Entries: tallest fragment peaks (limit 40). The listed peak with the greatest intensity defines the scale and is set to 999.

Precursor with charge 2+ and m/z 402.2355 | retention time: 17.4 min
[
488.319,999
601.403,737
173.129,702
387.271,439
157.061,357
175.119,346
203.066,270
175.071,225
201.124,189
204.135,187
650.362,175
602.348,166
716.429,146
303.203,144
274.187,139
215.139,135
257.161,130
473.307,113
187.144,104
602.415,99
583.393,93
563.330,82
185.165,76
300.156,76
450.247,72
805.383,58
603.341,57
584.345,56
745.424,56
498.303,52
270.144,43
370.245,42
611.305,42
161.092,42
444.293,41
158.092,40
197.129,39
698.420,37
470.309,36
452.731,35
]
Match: SDLTLVR
Estimated confidence: 0.99
Not ruled out: -
Modified residues: none
Chemical formula: C34H62N10O12
Calculated monoisotopic mass: 802.4549 Da
Error: +2.0 ppm
Share of listed intensity explained: 58%
Precursor neutral mass: 802.456 Da
Order not shown by the fragments: none
Explained peaks: y1 = 175.119 | y2 = 274.187 | y3 = 387.271 | y4 = 488.319 | y5 = 601.403 | y6 = 716.429 | b2 = 203.066 | y1-NH3 = 158.092 | y2-NH3 = 257.161 | y3-NH3 = 370.245 | y4-H2O = 470.309 | y5-H2O = 583.393 | y6-H2O = 698.420 | a2 = 175.071 | LT-CO internal = 187.144 | LT-H2O internal = 197.129 | LT internal = 215.139

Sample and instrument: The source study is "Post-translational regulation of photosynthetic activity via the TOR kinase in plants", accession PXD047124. Material from Nicotiana benthamiana was analysed. Recorded for this sample: material: leaf; treatment: biotin labelling; extract: streptavidin enrichment of biotinylated proteins. The peptides come from proteins digested with trypsin. The instrument was Q Exactive, and the fragmentation method was HCD.